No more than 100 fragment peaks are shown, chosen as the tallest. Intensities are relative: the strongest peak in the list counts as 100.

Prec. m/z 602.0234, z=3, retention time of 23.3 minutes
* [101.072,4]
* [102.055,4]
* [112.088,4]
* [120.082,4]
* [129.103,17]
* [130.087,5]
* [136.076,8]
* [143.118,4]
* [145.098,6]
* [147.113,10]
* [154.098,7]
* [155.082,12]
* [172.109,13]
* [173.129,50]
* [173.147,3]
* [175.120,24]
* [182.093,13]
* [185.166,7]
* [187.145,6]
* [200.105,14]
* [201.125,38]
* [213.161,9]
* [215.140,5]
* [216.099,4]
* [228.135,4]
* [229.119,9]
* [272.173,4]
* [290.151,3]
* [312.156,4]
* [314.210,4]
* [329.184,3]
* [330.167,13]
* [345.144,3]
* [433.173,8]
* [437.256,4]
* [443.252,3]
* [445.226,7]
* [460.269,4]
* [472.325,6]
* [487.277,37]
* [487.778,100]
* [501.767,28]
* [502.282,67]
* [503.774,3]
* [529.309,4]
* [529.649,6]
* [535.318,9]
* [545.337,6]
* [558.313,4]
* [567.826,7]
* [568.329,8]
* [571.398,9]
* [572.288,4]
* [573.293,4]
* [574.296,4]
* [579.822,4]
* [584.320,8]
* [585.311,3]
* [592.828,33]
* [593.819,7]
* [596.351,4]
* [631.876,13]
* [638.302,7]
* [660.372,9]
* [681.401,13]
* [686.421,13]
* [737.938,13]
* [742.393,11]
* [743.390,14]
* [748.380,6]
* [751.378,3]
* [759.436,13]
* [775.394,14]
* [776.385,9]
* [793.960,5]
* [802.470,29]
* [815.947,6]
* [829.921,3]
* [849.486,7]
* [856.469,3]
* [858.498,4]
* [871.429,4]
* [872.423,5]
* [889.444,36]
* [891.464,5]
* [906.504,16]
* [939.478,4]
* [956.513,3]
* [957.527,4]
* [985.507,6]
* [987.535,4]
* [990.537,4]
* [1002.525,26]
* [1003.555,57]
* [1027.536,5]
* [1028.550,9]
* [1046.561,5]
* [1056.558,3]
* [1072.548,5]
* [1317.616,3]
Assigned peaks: 175.120: y1 +R, 503.774: y9++, 567.826: y10++ +K, 631.876: y11++ +K, 681.401: y12++ +V, 737.938: y13++ +L, 802.470: y14++ +E, 535.318: y14+++, 201.125: b2 +TV, 330.167: b3 +E, 443.252: b4 +L, 793.960: y14-NH3++, 312.156: b3-H2O, 529.309: b9-NH3++, 173.129: a2, 596.351: p-NH3+++, 102.055: immonium E, 112.088: immonium R-NH3, 120.082: immonium F, 568.329: y10++ 13C
Rank 1: TVELVKKEFASLRAGR [90%]
Mods: none
Monoisotopic mass: 1803.0367 Da
Explained intensity: 23%
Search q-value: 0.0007
Precursor neutral mass: 1803.048 Da
Stretches of unproven order: T1-V2, E8-G15

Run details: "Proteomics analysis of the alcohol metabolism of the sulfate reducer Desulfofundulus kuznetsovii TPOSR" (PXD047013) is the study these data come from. This one is from Desulfofundulus sp. TPOSR. Recorded for this sample: strain: TPOSR (DSM 110707); genome: GCF_011393055.1; material: cells; treatment: lactate (20 mM) as electron donor; time: mid-exponential phase. Protease used: trypsin. Instrument: Orbitrap Exploris 480, HCD.